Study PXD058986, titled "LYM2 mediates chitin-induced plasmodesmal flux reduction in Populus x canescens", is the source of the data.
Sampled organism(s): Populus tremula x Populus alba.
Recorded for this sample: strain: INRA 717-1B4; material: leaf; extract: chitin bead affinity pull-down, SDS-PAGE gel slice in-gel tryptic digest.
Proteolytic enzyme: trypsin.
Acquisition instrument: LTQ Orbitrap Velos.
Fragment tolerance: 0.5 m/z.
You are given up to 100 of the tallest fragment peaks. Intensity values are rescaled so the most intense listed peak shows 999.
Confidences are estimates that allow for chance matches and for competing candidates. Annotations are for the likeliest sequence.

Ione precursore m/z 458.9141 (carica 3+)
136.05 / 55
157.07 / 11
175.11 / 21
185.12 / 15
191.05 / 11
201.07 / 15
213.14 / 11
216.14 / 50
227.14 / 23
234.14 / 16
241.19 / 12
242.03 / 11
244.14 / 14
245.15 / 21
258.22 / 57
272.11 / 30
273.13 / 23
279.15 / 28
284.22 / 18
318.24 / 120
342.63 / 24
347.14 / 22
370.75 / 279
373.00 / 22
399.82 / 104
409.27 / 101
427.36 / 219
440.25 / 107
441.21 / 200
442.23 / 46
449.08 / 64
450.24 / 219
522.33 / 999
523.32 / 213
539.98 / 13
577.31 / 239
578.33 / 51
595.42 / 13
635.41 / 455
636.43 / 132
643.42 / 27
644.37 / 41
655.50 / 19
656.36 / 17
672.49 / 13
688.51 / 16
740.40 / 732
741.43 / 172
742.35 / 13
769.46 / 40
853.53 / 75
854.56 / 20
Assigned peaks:
347.14 → y3 +LSK
577.31 → y5 +DD
740.40 → y6 +Y
370.75 → y6²⁺
853.53 → y7 +I
427.36 → y7²⁺
409.27 → b3 +[Carbamidomethyl]-HTL
522.33 → b4 +I
635.41 → b5 +I
318.24 → b5²⁺
399.82 → b6²⁺ +Y
216.14 → y2-H2O
136.05 → Imm-Y
523.32 → b4+i
578.33 → y5+i
636.43 → b5+i
741.43 → y6+i
854.56 → y7+i
Proposed sequence: [Carbamidomethyl]-HTLIIYDDLSK
Est. probability: 55%
Alternatives: H[Carbamidomethyl]TLIIYDDLSK (prob. 15%)
Positional isomers that this scan does not fully resolve.
Precursor neutral mass: 1373.720 Da